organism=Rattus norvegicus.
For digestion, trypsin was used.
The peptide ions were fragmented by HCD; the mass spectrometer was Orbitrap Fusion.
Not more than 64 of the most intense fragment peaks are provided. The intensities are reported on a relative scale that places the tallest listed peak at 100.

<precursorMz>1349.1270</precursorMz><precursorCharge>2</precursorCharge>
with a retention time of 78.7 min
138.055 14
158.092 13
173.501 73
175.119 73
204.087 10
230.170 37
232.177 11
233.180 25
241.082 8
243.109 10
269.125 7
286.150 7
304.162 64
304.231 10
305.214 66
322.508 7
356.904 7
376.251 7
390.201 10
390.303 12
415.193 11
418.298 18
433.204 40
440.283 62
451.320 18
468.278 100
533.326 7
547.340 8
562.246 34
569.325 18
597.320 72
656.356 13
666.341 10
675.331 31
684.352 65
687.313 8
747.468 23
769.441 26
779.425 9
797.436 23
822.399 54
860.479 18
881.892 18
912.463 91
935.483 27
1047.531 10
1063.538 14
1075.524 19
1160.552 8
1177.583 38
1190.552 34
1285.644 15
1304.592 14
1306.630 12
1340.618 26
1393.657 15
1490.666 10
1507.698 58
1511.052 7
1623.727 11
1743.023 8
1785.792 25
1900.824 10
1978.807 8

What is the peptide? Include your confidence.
{"[TMTpro]-YESLDYDNSENQLFLEEER": 0.99}

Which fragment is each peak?
175.12 y1 +R; 304.16 y2 +E; 433.20 y3 +E; 562.25 y4 +E; 675.33 y5 +L; 822.40 y6 +F; 935.48 y7 +L; 1063.54 y8 +Q; 1177.58 y9 +N; 1306.63 y10 +E; 1393.66 y11 +S; 1507.70 y12 +N; 1785.79 y14 +YD; 1900.82 y15 +D; 468.28 b1 +[TMTpro]-Y; 597.32 b2 +E; 684.35 b3 +S; 797.44 b4 +L; 912.46 b5 +D; 1075.52 b6 +Y; 1190.55 b7 +D; 1304.59 b8 +N; 158.09 y1-NH3; 286.15 y2-H2O; 415.19 y3-H2O; 1160.55 y9-NH3; 1490.67 y12-NH3; 666.34 b3-H2O; 779.43 b4-H2O; 440.28 a1; 569.33 a2; 656.36 a3; 769.44 a4; 1047.53 a6; 1340.62 prec-NH3²⁺; 243.11 internal-NQ; 390.20 internal-FLE; 305.21 intact tag

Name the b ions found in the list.
b1, b2, b3, b4, b5, b6, b7 and b8.

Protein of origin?
H(+)/Cl(-) exchange transporter 7 (Clcn7, P51799), residues 92 to 110.